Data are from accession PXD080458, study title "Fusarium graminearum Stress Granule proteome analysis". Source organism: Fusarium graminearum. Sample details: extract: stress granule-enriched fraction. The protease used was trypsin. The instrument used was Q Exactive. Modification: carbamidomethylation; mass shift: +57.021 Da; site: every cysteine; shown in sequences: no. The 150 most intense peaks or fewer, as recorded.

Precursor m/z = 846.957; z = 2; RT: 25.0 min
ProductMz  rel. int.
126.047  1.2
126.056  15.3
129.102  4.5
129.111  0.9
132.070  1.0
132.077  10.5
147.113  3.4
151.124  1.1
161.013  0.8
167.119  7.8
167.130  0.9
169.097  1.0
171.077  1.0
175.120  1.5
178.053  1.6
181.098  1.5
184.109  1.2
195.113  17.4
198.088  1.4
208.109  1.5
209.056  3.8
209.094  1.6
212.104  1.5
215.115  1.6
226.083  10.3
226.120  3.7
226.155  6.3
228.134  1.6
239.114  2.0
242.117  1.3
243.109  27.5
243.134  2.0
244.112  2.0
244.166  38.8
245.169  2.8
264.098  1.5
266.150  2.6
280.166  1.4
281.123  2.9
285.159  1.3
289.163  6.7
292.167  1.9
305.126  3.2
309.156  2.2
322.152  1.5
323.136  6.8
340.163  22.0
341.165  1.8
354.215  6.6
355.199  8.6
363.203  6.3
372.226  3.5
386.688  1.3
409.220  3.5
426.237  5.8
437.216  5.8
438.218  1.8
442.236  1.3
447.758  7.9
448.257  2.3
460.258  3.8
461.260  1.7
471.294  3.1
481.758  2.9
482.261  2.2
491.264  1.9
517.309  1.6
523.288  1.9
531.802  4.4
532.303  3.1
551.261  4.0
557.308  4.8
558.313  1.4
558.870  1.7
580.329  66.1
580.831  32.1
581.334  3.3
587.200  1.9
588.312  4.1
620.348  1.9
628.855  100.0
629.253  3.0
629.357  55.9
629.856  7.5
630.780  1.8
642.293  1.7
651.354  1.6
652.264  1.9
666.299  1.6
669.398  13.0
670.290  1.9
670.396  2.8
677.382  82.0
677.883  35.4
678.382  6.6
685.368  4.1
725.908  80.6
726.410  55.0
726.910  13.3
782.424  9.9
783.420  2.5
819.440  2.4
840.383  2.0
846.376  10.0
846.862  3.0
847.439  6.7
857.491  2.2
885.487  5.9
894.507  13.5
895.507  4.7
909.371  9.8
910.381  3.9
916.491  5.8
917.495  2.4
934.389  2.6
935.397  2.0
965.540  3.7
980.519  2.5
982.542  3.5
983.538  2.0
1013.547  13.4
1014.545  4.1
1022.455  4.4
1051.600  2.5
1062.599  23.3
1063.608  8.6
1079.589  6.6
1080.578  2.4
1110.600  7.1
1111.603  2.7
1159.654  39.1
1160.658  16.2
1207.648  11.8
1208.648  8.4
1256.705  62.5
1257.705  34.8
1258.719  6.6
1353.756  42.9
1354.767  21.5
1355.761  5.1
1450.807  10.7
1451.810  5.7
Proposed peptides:
* NQPPPPPAPQPTVQPK [confident]
Modified residues: none; Elemental formula: C77H121N21O22; Cleavages seen: 12 of 15; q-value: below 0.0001; Protein match: UDP-glucose 6-dehydrogenase (FUG_LOCUS72710, A0A2H3GBE5); Organism: Gibberella zeae; Order not fixed by the main ion series: N1-Q2, P9-Q10, P11-T12
Ions assigned: 129.102: y1-H2O; 147.113: y1; 167.119: PP-CO internal; 169.097: PA internal; 195.113: PP internal; 215.115: a2; 226.083: b2-NH3; 226.120: QP internal; 226.155: y2-H2O; 228.134: VQ internal; 243.109: b2; 244.112: b2 isotope; 244.166: y2; 245.169: y2 isotope; 266.150: PPA internal; 292.167: PPP internal; 322.152: b3-H2O; 323.136: b3-NH3; 340.163: b3; 341.165: b3 isotope; 354.215: y3-H2O; 355.199: y3-NH3; 363.203: PPPA internal; 372.226: y3; 409.220: a4; 426.237: QPTV internal; 437.216: b4; 438.218: b4 isotope; 447.758: y8++; 448.257: y8++ isotope; 460.258: PPPPA internal; 461.260: PPPPA internal isotope; 471.294: y4; 491.264: PPAPQ internal; 523.288: y10-NH3++; 531.802: y10++; 532.303: y10++ isotope; 557.308: PPPPPA internal; 558.313: PPPPPA internal isotope; 580.329: y11++; 580.831: y11++ isotope; 581.334: y11++ 2nd isotope; 588.312: PPPAPQ internal; 628.855: y12++; 629.357: y12++ isotope; 629.856: y12++ 2nd isotope; 669.398: y6; 670.396: y6 isotope; 677.382: y13++; 677.883: y13++ isotope; 678.382: y13++ 2nd isotope; 725.908: y14++; 726.410: y14++ isotope; 726.910: y14++ 2nd isotope; 894.507: y8; 895.507: y8 isotope; 965.540: y9; 1062.599: y10; 1063.608: y10 isotope; 1159.654: y11; 1160.658: y11 isotope; 1256.705: y12; 1257.705: y12 isotope; 1258.719: y12 2nd isotope; 1353.756: y13; 1354.767: y13 isotope; 1355.761: y13 2nd isotope; 1450.807: y14; 1451.810: y14 isotope